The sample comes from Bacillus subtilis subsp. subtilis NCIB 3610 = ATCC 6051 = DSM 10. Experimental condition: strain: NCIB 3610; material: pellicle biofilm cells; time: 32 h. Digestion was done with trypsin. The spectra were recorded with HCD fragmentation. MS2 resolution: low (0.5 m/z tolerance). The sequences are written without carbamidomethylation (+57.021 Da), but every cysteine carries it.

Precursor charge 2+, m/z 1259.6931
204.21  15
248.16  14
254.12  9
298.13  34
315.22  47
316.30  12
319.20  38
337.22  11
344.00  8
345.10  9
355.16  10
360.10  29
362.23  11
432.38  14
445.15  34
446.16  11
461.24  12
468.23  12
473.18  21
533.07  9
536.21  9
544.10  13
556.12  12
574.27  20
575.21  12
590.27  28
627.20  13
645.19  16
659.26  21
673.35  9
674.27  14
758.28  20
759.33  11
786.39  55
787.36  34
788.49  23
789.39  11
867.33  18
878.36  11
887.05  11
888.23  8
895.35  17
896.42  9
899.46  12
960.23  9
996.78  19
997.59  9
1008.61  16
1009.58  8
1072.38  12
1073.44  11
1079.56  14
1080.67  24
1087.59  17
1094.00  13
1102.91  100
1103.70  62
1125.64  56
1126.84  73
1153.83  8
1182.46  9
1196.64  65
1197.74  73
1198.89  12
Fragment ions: 248.16 (y2), 319.20 (y3), 432.38 (y4), 590.27 (y6), 786.39 (y8), 899.46 (y9), 1125.64 (y11), 1196.64 (y12), 996.78 (y19²⁺), 1102.91 (y21²⁺), 315.22 (b2), 674.27 (b5), 1072.38 (b9), 298.13 (b2-NH3)
What it could be:
1. WQPDFITALHIAPELPVGTIATK [high]
Molecular formula: C119H184N28O32
Calculated mass: 2517.3631 Da
Precursor error: +3.4 ppm
Explained intensity: 37%
Cleavages seen: 12 of 22
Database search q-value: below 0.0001
Protein match: N-acetyldiaminopimelate deacetylase (ykuR, O34916)
Position in protein: 145-167
Observed mass: 2517.372 Da
Order not shown by the fragments: W1-Q2, P3-D4, I6-L9, H10-I11, P13-E14, P16-V17, G18-T19, T22-K23